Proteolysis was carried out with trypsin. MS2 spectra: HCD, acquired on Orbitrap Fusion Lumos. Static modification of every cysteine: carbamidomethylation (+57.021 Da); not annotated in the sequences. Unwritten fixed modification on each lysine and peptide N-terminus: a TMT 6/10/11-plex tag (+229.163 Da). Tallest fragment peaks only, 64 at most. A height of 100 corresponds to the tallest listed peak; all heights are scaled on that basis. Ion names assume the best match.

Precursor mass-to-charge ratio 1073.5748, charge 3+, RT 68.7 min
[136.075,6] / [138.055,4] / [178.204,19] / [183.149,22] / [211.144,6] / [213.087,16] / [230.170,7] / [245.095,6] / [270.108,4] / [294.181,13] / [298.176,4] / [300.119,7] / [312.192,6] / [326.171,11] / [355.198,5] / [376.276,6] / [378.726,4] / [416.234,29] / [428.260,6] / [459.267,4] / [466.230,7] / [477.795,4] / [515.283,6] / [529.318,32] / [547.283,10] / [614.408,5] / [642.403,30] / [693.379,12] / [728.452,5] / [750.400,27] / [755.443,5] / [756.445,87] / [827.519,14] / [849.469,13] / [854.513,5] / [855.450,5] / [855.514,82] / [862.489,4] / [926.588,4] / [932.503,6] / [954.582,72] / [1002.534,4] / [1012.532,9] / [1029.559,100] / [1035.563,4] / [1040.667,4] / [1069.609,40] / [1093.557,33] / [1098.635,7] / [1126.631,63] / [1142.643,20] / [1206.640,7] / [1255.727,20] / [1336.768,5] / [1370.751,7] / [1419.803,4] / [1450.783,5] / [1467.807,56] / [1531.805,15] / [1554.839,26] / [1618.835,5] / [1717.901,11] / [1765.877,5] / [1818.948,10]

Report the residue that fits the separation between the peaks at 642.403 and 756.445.
Gap of 114.042 observed, consistent with residue mass 114.043 for asparagine (N).

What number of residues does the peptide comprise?
Number of residues: 28.

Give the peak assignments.
459.267 y4, 693.379 y6, 750.400 y7, 849.469 y8, 1093.557 y10, 547.283 y10^2, 1206.640 y11, 1531.805 y14, 1618.835 y15, 416.234 b2, 529.318 b3, 642.403 b4, 756.445 b5, 855.514 b6, 954.582 b7, 1069.609 b8, 1126.631 b9, 1336.768 b11, 932.503 y9-CH4SO, 1029.559 y10-CH4SO, 515.283 y10-CH4SO^2, 1142.643 y11-CH4SO, 1255.727 y12-CH4SO, 1370.751 y13-CH4SO, 1467.807 y14-CH4SO, 1554.839 y15-CH4SO, 1717.901 y16-CH4SO, 1818.948 y17-CH4SO, 1419.803 b12-H2O, 614.408 a4, 728.452 a5, 827.519 a6, 926.588 a7, 1098.635 a9, 183.149 int. PI-CO, 211.144 int. PI, 213.087 int. PD, 245.095 int. PM[Oxidation], 270.108 int. N[Deamidated]GP, 294.181 int. PIT-H2O, 300.119 int. SPD, 312.192 int. PIT, 326.171 int. PDI, 136.075 Imm-Y, 230.170 cleaved tag

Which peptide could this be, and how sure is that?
{"ADIINVVN[Deamidated]GPITYSPDILPM[Oxidation]VGPHQGVR": "probable, 95%"}